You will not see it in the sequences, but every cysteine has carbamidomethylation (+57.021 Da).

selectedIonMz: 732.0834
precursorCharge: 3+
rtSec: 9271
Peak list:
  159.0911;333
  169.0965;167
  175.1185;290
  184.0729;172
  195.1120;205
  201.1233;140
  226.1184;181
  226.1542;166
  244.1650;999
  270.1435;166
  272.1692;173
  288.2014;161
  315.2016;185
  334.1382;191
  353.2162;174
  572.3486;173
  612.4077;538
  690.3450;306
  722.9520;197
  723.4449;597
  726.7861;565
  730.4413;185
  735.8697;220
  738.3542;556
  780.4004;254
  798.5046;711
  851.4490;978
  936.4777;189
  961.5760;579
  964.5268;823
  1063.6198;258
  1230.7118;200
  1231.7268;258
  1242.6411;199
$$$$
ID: IAPSHTMILPATYSVALLAPK
Confidence: probable, 90%
Competing matches: none found
PTMs: none; Precursor error: +2.4 ppm; Matched intensity: 53%; Bonds covered: 8 of 20; Precursor neutral mass: 2193.228 Da; Order not shown by the fragments: I1-M7, P10-T12, S14-V15, A16-L18, P20-K21
Ions assigned: {"int AP": 169.0965, "y2-H2O": 226.1542, "y2": 244.1650, "int PAT": 270.1435, "y3": 315.2016, "y6": 612.4077, "b7": 738.3542, "y8": 798.5046, "b8": 851.4490, "y9": 961.5760, "b9": 964.5268, "y12": 1230.7118}

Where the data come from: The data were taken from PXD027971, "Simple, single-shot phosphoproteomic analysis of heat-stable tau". Species in the dataset: Macaca mulatta and Rattus norvegicus. Recorded for this sample: material: dorsolateral prefrontal cortex; time: 28.6 years of age; age group: aged; extract: heat-stable fraction, total lysate (unenriched). enzyme=trypsin. Acquisition instrument: Q Exactive.